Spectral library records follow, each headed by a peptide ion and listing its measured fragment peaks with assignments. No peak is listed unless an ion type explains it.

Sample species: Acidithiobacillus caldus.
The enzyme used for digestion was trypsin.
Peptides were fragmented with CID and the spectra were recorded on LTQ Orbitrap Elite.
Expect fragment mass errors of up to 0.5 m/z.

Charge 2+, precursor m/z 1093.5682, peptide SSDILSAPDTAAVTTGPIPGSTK
(489.2 328) (y5)
(490.2 57) (y5 iso1)
(516.4 51) (b5)
(602.3 63) (y6)
(656.3 158) (b7-H2O)
(674.4 103) (b7)
(756.4 233) (y8)
(757.4 112) (y8 iso1)
(857.5 134) (y9)
(892.7 64) (y19²⁺)
(958.5 410) (y10)
(959.5 167) (y10 iso1)
(1057.6 102) (y11)
(1128.8 163) (y12)
(1199.8 73) (y13)
(1200.8 51) (y13 iso1)
(1210.7 82) (b13-H2O)
(1228.6 110) (b13)
(1229.6 70) (b13 iso1)
(1300.7 48) (y14)
(1412.7 60) (b15-H2O)
(1494.9 56) (y16-H2O)
(1512.8 999) (y16)
(1513.8 607) (y16 iso1)
(1583.8 122) (y17)
(1670.8 131) (y18)
(1671.9 143) (y18 iso1)
(1679.8 53) (b18-H2O)
(1697.8 205) (b18)
(1698.9 167) (b18 iso1)
P(correct): 99%

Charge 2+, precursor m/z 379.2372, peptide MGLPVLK
(147.1 49) (y1)
(189.1 107) (b2)
(302.2 162) (b3)
(359.4 51) (y3)
(456.4 330) (y4)
(569.5 141) (y5)
(609.5 82) (y6-NH3)
(611.5 81) (b6)
(626.5 999) (y6)
(627.5 75) (y6 iso1)
P(correct): 99%